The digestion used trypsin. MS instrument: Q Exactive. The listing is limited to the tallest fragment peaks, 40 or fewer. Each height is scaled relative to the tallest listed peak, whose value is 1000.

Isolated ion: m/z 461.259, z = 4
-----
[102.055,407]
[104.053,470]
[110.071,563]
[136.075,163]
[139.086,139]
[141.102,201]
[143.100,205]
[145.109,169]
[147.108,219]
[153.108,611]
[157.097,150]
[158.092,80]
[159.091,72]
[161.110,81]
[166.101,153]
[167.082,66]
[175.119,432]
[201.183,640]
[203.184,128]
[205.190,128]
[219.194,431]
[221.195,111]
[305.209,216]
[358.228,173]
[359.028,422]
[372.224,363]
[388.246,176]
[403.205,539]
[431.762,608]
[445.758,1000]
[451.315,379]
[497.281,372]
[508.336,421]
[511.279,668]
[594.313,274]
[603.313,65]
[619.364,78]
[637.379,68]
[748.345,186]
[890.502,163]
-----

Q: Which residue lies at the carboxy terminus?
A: Lysine, symbol K.

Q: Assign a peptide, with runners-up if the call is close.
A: (itraq8)-NRPAFMPSEGK(itraq8) (confidence 0.99)

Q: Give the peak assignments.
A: 445.758 b5(2+) | 511.279 b6(2+) | 104.053 M immonium | 508.336 y2 | 102.055 E immonium | 451.315 y1 | 372.224 b4(2+) | 594.313 b8-H2O(2+) | 305.209 whole tag | 890.502 b5 | 619.364 y3-H2O | 637.379 y3 | 603.313 b8(2+)

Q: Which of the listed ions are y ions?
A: y1, y2 and y3.

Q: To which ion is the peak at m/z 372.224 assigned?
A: The identity of the m/z 372.224 peak is b4(2+): the first 4 residues (NRPA), charge 2+.

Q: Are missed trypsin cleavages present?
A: No.

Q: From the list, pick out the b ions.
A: b4, b5, b6 and b8.